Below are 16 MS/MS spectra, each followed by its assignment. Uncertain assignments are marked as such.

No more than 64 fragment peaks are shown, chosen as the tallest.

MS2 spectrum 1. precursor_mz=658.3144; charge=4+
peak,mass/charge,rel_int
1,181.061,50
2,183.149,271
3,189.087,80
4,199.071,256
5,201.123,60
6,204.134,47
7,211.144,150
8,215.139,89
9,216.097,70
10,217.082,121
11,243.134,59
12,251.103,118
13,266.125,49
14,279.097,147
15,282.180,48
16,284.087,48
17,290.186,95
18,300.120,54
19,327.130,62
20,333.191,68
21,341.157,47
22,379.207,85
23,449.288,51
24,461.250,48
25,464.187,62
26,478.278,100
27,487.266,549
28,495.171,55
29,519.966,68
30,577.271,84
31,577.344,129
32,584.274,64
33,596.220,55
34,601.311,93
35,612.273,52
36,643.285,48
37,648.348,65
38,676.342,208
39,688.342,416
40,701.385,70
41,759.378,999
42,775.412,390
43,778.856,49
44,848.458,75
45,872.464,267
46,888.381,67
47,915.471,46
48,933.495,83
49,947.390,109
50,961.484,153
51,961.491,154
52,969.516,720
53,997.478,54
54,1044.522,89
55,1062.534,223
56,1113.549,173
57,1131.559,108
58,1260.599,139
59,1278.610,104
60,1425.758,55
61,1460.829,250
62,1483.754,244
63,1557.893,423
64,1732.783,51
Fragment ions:
- y2, 333.19
- y4, 487.27
- y5, 601.31
- y6, 688.34
- y7, 759.38
- y8, 872.46
- y9, 969.52
- y15-H2O, 1732.78
- int(PLA), 282.18
- int(SEYD), 495.17
Ranked matches:
  DMQH(cam)LVVWTSEYDPLASNPGWK, 0.05
  (cam)-DMQHLVVWTSEYDPLASNPGWK, 0.05
  DM(cam)QHLVVWTSEYDPLASNPGWK, 0.05
  DMQHLVVWTSEYD(cam)PLASNPGWK, 0.05

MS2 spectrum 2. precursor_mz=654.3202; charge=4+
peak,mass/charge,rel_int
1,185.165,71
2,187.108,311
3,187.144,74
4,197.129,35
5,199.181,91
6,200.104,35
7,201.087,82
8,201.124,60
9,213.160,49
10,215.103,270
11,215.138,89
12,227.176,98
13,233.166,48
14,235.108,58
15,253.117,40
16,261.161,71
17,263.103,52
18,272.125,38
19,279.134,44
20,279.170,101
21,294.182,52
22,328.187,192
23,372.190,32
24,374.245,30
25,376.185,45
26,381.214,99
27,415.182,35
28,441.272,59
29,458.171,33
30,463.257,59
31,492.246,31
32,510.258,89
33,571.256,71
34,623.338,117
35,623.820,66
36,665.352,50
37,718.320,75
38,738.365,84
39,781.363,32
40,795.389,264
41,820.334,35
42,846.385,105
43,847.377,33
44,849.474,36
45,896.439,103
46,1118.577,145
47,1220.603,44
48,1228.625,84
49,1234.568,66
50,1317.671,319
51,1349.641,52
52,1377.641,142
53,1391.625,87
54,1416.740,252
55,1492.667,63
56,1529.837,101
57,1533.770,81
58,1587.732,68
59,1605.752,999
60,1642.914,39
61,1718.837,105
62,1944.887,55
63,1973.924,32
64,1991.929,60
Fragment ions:
- y2, 294.18
- y3, 381.21
- y4, 510.26
- y5, 623.34
- y6, 738.37
- y7, 795.39
- y8, 896.44
- b2, 215.14
- b13, 1377.64
- b15, 1605.75
- b16, 1718.84
- b19, 1991.93
- y4-H2O, 492.25
- y11-NH3, 1220.60
- b2-H2O, 197.13
- b15-H2O, 1587.73
- b19-H2O, 1973.92
- a2, 187.14
- a13, 1349.64
- int(GDLE), 415.18
Ranked matches:
  LTLVC(cam)STAPGPLELDLTGDLESFK with a calcium ion in place of two protons (+37.947 Da) (unlocalised), 0.40

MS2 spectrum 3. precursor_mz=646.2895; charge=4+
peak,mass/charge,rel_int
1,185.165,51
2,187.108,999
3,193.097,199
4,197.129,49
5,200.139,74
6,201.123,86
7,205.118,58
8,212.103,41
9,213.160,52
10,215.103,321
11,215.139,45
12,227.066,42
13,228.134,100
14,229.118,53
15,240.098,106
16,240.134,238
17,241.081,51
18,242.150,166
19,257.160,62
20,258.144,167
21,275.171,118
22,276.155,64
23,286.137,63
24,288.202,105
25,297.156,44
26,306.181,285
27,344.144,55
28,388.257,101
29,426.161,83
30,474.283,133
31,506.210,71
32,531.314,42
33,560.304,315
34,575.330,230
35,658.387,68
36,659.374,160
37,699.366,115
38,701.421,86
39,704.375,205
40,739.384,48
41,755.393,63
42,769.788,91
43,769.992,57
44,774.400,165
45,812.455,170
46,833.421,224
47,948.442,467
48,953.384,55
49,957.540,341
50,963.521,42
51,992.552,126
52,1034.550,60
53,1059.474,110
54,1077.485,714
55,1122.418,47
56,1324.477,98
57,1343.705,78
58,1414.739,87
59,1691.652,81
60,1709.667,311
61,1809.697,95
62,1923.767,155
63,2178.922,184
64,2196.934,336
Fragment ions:
- y2, 275.17
- y3, 388.26
- y5, 560.30
- y6, 659.37
- y7, 774.40
- y20, 2196.93
- b3, 258.14
- b16, 1709.67
- b18, 1923.77
- y2-H2O, 257.16
- y20-H2O, 2178.92
- b3-H2O, 240.13
- b16-H2O, 1691.65
- b18-H2O++, 953.38
- int(GDL), 286.14
Ranked matches:
  GSLQPGTSHVNEFDSDVDVGDLQK, carrying a calcium ion in place of two protons (+37.947 Da) at an undetermined site, 0.40

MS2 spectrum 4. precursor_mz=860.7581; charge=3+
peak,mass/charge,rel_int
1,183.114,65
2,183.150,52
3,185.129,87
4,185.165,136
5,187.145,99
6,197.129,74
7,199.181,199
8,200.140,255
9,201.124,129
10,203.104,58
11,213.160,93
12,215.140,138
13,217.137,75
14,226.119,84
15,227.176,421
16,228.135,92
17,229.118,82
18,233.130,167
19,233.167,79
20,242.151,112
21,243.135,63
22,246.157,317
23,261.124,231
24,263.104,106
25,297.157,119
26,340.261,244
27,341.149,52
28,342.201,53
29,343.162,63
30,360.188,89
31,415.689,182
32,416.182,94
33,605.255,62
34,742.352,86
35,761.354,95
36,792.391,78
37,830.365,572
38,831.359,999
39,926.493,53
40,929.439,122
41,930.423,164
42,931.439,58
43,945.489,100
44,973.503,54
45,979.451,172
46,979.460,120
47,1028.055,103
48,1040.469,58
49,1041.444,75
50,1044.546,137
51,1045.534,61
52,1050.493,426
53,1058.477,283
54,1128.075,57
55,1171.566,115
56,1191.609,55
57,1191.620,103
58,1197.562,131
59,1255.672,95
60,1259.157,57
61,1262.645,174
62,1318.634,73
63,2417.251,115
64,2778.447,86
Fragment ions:
- y2, 246.16
- y5, 605.26
- y7, 830.37
- y7++, 415.69
- y8, 929.44
- y9, 1058.48
- y10, 1171.57
- y11, 1318.63
- b2, 213.16
- b9, 973.50
- b10, 1044.55
- b11, 1191.61
- b12, 1262.65
- y9-H2O, 1040.47
- y9-NH3, 1041.44
- a2, 185.17
- int(PAQ), 297.16
- int(PQD), 341.15
Ranked matches:
  VLPAQATEYAFAFIQ(deam)VPQDEDAR, 0.60
  VLPAQATEYAFAFIQVPQ(deam)DEDAR, 0.35

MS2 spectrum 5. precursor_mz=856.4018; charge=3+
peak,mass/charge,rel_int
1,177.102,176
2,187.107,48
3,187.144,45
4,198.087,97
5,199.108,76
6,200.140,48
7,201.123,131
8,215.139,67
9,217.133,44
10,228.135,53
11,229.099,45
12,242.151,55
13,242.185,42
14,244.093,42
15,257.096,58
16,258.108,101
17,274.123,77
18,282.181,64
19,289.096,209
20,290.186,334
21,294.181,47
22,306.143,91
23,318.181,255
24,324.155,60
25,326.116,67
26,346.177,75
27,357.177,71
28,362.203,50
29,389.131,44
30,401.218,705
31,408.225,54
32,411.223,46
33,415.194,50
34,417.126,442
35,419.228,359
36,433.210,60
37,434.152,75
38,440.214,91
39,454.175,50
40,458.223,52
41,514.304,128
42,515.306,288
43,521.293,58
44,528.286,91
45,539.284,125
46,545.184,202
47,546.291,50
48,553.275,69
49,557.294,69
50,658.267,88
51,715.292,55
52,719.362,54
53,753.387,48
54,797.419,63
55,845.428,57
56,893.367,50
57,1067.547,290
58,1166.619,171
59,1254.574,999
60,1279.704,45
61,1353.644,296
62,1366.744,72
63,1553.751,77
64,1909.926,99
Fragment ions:
- y3, 362.20
- y6, 719.36
- y10, 1254.57
- y11, 1353.64
- y13, 1553.75
- y17, 1909.93
- b2, 274.12
- b3, 434.15
- b4, 545.18
- b5, 658.27
- b6, 715.29
- int(LGA), 242.15
- int(GAE), 258.11
- int(GAEV), 357.18
Ranked matches:
  C(cam)LC(cam)Q(-nh3)LGAEVTVVPWDHELDSQK, 0.40

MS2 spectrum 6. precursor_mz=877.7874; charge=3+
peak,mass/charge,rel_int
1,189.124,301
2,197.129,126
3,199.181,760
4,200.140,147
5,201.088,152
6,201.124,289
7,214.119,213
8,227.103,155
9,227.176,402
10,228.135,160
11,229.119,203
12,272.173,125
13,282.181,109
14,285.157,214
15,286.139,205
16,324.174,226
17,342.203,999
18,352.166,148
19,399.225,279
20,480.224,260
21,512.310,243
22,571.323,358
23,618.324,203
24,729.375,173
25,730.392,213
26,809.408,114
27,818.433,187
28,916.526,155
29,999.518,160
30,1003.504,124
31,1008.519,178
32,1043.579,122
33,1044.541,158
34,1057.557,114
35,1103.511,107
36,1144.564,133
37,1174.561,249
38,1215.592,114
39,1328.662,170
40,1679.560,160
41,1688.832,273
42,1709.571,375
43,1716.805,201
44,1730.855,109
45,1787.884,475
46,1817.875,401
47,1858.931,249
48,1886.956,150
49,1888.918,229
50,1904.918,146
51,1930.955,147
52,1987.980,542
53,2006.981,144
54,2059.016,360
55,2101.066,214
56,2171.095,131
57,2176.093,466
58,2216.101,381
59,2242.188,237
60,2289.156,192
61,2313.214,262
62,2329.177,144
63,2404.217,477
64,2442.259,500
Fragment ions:
- y21, 2404.22
- b2, 228.14
- b9, 1144.56
- b10, 1215.59
- b14, 1688.83
- b16, 1858.93
- b19, 2242.19
- b20, 2313.21
- a2, 200.14
Ranked matches:
  INHMRYDTLAQMLTLGNIRAGN(deam)K, 0.15
  INHMRYDTLAQMLTLGN(deam)IRAGNK, 0.05

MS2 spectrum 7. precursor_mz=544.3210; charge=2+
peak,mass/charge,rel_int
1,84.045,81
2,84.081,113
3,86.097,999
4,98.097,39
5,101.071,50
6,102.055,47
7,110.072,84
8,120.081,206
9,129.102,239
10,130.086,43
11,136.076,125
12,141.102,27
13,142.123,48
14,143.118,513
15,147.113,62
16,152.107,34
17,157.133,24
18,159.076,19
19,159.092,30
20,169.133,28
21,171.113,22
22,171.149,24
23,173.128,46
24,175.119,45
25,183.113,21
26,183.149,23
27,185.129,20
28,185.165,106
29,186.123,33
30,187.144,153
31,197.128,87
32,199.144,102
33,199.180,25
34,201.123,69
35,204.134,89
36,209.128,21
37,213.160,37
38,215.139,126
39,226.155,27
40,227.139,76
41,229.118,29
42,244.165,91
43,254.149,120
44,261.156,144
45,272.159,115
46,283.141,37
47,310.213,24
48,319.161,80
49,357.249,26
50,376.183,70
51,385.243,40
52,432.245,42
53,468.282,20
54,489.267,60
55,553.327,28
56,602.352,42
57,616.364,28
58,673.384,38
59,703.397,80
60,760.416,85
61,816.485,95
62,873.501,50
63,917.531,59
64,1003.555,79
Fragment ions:
- y1, 147.11
- y2, 204.13
- y3, 319.16
- y4, 432.25
- y6, 616.36
- y7, 703.40
- y8, 816.49
- y9, 917.53
- b1, 171.11
- b2, 272.16
- b3, 385.24
- y1-H2O, 129.10
- y1-NH3, 130.09
- y2-H2O, 186.12
- b2-H2O, 254.15
- a1, 143.12
- a2, 244.17
- a3, 357.25
- int(AL-CO), 157.13
- int(SA), 159.08
- int(LS-CO), 173.13
- int(LS-H2O), 183.11
- int(AL), 185.13
- int(TL-CO), 187.14
- int(TL-H2O), 197.13
- int(LS), 201.12
- int(TL), 215.14
- int(LD), 229.12
- immonium K-NH3, 84.08
- immonium L/I, 86.10
Ranked matches:
  (cam)-LTLSALLDGK, 0.45
  LTLSALLD(cam)GK, 0.15
  LTLSALID(cam)GK, 0.15

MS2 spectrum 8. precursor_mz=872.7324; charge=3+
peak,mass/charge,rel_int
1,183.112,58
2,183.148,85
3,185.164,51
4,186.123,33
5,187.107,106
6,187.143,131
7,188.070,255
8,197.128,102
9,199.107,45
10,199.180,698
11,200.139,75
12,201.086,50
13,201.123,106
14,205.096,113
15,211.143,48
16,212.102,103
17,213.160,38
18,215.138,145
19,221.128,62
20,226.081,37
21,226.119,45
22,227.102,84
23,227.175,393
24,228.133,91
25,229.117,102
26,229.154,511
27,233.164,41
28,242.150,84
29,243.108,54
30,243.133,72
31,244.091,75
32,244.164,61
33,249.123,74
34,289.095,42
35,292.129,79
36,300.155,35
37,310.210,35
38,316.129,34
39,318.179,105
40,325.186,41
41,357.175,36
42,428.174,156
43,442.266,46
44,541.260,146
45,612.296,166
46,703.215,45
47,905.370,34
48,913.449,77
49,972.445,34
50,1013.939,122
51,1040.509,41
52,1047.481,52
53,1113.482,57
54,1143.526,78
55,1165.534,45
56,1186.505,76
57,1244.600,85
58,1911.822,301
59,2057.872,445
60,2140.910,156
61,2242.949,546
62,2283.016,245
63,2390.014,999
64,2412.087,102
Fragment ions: nothing assigned
Ranked matches: unknown

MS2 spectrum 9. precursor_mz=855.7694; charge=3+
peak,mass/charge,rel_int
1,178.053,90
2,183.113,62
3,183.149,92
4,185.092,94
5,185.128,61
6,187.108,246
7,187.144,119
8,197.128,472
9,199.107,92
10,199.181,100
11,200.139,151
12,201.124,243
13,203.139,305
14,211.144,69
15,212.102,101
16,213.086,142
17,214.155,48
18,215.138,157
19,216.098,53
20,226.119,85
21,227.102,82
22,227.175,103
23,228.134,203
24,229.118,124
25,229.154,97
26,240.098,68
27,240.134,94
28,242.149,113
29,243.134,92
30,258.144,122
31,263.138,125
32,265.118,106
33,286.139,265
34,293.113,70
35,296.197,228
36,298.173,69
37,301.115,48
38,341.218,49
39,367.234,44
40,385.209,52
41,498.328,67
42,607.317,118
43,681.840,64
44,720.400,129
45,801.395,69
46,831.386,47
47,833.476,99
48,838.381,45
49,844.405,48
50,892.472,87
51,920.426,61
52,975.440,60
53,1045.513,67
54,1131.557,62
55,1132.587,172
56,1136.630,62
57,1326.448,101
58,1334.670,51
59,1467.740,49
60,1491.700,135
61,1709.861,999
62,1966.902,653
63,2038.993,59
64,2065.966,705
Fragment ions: nothing assigned
Ranked matches:
  EGLC(cam)SRVSTLGLYM(cam)EANRQVPK, 0.15
  (cam)-EGLC(cam)SRVSTLGLYMEANRQVPK, 0.10

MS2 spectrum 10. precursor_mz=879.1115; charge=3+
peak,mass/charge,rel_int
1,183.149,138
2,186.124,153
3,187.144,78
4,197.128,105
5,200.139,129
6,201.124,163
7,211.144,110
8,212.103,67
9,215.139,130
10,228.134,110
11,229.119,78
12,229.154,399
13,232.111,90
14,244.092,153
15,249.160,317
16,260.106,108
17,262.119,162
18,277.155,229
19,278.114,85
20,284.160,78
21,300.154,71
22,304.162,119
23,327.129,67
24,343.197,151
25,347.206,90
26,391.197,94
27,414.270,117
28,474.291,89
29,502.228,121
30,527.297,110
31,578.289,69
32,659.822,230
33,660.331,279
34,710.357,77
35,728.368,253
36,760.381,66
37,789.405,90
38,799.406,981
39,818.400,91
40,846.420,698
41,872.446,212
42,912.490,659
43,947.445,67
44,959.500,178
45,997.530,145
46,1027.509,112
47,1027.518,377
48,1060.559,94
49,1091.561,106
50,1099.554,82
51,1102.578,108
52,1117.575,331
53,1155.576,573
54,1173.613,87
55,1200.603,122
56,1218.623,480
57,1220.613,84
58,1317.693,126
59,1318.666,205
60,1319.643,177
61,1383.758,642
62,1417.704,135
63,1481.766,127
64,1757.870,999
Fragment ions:
- y4, 474.29
- y7, 789.41
- y8, 846.42
- y9, 959.50
- y10, 1060.56
- y11, 1117.58
- y12, 1218.62
- y13, 1317.69
- b4, 527.30
- b6, 728.37
- b7, 799.41
- b8, 912.49
- b9, 1027.52
- b10, 1155.58
- b10++, 578.29
- b11++, 659.82
- b12, 1417.70
- y2-NH3, 229.15
- y11-H2O, 1099.55
- y12-H2O, 1200.60
- b6-H2O, 710.36
- b7-H2O++, 391.20
- int(TI-CO), 187.14
- int(TI-H2O), 197.13
- int(IS), 201.12
- int(TI), 215.14
- int(ID), 229.12
- int(DQ), 244.09
- int(AID), 300.15
Ranked matches:
  (cam)-RAEISNAIDQYVTGTIGEGEDLVK, 0.55
  RAE(cam)ISNAIDQYVTGTIGEGEDLVK, 0.10

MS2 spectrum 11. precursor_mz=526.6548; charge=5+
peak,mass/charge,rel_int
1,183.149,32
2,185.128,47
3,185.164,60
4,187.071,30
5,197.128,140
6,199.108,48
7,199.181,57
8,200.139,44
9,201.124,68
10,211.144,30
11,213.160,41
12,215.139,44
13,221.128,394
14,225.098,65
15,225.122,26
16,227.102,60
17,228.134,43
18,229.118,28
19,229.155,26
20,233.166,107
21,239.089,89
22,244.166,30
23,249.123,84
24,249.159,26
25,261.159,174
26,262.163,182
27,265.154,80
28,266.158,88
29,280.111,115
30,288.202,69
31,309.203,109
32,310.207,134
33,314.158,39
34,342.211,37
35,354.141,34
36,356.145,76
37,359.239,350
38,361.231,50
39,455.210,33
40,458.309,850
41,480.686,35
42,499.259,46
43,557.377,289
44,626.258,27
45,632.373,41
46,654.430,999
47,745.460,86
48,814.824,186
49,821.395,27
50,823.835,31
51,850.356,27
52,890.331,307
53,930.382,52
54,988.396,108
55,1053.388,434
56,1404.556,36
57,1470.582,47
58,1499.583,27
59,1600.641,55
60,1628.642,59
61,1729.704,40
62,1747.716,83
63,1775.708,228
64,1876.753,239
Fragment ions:
- y2, 288.20
- y3, 359.24
- y4, 458.31
- y5, 557.38
- y6, 654.43
- b2, 249.12
- b16, 1747.72
- b17, 1876.75
- y3-NH3, 342.21
- b13-H2O, 1470.58
- b16-H2O, 1729.70
- a2, 221.13
- int(AI), 185.13
- int(GE), 187.07
- int(VP), 197.13
- int(LS), 201.12
- int(SH), 225.10
- int(EV), 229.12
- int(SHE), 354.14
Ranked matches:
  TFSHELSDFGLESTTGEVPVVAIR + a calcium ion in place of two protons (+37.947 Da) (site open), 0.40

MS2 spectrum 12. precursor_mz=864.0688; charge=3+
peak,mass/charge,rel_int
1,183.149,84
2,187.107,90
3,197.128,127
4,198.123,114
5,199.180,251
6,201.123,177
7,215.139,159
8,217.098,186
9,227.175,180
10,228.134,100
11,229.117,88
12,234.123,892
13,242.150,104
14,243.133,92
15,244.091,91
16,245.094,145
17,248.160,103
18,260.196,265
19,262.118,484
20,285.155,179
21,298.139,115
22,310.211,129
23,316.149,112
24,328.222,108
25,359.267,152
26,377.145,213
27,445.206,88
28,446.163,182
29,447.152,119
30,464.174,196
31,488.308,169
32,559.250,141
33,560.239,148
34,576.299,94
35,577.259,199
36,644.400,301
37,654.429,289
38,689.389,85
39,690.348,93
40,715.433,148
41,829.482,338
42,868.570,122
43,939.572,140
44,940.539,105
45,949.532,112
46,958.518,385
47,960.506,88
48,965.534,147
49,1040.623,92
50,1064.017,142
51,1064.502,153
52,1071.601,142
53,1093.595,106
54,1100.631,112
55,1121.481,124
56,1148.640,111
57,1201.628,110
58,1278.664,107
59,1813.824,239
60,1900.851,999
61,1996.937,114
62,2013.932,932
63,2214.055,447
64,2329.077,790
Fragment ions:
- y2, 260.20
- y3, 359.27
- y4, 488.31
- y6, 644.40
- y7, 715.43
- y8, 829.48
- y9, 958.52
- y10, 1071.60
- y16, 1813.82
- y17, 1900.85
- y18, 2013.93
- y19++, 1064.02
- y20, 2214.06
- y21, 2329.08
- b2, 262.12
- b3, 377.15
- b4, 464.17
- b5, 577.26
- b6, 690.35
- b2-NH3, 245.09
- b4-H2O, 446.16
- b4-NH3, 447.15
- b5-H2O, 559.25
- b5-NH3, 560.24
- a2, 234.12
- int(LI-CO), 199.18
- int(SL), 201.12
- int(EL-CO), 215.14
- int(LI), 227.18
- int(AGV), 228.13
- int(VE), 229.12
- int(EL), 243.13
- int(EN), 244.09
- int(DSL-H2O), 298.14
- int(DSL), 316.15
Ranked matches:
  NFDSLISSNC(cam)TEELENAGVEVLK + a sodium ion in place of a proton (+21.982 Da) (site open), 0.90

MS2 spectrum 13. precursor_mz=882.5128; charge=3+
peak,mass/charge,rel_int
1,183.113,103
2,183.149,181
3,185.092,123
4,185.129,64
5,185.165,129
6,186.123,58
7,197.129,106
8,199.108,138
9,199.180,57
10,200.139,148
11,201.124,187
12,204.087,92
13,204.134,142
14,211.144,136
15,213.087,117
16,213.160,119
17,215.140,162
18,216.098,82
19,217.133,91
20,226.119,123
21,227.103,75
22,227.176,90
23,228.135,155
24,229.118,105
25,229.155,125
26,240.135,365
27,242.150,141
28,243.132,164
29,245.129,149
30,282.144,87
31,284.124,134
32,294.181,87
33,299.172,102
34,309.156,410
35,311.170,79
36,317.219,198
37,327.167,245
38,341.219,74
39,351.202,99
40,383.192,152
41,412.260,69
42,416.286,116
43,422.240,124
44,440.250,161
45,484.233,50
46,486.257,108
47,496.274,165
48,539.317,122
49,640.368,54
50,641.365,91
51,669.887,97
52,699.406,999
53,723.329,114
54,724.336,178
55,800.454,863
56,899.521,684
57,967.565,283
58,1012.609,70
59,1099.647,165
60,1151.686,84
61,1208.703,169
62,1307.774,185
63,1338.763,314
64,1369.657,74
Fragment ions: nothing assigned
Ranked matches: unassigned

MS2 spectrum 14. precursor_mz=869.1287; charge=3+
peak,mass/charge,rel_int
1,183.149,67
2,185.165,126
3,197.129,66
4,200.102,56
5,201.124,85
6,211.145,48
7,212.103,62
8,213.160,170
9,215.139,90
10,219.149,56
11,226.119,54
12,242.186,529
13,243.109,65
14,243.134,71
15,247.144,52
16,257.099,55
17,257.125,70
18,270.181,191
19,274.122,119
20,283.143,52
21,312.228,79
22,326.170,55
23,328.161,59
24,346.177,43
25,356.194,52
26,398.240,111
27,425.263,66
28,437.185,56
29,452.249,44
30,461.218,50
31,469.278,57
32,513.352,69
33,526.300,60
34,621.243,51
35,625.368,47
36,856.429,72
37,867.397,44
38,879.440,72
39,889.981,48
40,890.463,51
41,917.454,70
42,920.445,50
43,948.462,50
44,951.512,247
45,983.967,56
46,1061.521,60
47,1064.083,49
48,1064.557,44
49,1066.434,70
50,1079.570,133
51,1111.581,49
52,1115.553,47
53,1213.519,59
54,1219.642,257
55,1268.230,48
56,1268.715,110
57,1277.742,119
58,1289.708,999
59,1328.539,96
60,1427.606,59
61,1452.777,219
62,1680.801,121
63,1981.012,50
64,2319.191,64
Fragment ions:
- y3, 425.26
- y9, 951.51
- y10, 1079.57
- y12, 1289.71
- y13, 1452.78
- y17, 1981.01
- b2, 270.18
- b3, 398.24
- b4, 469.28
- b5, 526.30
- b6, 625.37
- b4-NH3, 452.25
- a2, 242.19
- int(PL-CO), 183.15
- int(VL-CO), 185.17
- int(QA), 200.10
- int(PL), 211.15
- int(VL), 213.16
- int(QGG), 243.11
- int(QAG), 257.13
- int(QAGV), 356.19
Ranked matches:
  (cam)-VLQAGVLDNWYPLQGGQGQVHLR, 0.35

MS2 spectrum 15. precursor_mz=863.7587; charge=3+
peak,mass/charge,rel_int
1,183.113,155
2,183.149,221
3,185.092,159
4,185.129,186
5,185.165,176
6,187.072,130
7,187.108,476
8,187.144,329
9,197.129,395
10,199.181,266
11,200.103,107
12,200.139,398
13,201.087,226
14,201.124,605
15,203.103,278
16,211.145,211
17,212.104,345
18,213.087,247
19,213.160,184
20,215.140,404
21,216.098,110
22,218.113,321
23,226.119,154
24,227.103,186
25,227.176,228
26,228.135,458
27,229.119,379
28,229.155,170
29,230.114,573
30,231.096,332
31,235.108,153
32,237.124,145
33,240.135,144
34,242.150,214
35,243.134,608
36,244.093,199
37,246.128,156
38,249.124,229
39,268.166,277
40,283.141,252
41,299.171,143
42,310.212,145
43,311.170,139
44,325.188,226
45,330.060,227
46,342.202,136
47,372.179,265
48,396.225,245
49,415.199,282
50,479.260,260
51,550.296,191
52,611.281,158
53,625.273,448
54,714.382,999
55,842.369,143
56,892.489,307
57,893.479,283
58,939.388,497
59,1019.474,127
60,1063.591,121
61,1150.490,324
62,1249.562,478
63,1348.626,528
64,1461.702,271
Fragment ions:
- y2, 218.11
- y8, 714.38
- b2, 231.10
- b8, 939.39
- b10, 1150.49
- b11, 1249.56
- b11++, 625.27
- b12, 1348.63
- b13, 1461.70
- y2-H2O, 200.10
- y2-NH3, 201.09
- b2-H2O, 213.09
- a2, 203.10
- int(GAT-H2O), 212.10
- int(GLG), 228.14
- int(GAT), 230.11
- int(LGA), 242.15
- int(LPG), 268.17
- int(GLGA), 299.17
- int(PNV), 311.17
- int(PGLG), 325.19
- int(PGLGA), 396.23
- int(LWD), 415.20
Ranked matches:
  TEYSSSHFPNVVLWDLPGLGATAQ, 0.90
Modifications: none
Matched intensity: 45%
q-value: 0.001
Residues the ladder does not order: T1-E2, Y3-F8, P9-N10, W14-L16, P17-T22, A23-Q24

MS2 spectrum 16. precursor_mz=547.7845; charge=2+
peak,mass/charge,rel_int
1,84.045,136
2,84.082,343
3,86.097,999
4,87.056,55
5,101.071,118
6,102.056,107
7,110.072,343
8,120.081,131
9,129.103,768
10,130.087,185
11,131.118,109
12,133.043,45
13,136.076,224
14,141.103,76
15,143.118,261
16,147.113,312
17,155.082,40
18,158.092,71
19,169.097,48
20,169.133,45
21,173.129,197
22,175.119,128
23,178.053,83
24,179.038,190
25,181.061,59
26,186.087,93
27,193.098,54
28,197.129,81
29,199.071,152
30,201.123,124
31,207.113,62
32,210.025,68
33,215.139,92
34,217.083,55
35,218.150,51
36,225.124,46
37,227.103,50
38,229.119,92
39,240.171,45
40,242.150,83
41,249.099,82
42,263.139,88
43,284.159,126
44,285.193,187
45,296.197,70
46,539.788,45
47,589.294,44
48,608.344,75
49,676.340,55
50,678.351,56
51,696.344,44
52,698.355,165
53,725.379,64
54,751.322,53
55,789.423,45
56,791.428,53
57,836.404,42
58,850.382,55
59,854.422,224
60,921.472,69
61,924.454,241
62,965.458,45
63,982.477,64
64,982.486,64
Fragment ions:
- y1, 175.12
- y6, 698.36
- y8, 924.45
- y1-NH3, 158.09
- a2, 143.12
- a3, 240.17
- immonium E-H2O, 84.05
- immonium L/I, 86.10
- immonium E, 102.06
- immonium H, 110.07
Ranked matches:
  GIPEHADSLR, 0.45

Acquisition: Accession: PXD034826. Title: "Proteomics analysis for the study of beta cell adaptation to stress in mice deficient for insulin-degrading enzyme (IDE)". Sample species: Mus musculus. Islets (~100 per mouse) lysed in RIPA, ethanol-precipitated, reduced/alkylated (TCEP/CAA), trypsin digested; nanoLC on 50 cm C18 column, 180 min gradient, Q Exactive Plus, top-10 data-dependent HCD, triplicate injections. Digested with trypsin. Where isotope peaks gave a fragment's charge, it was converted to its singly charged m/z.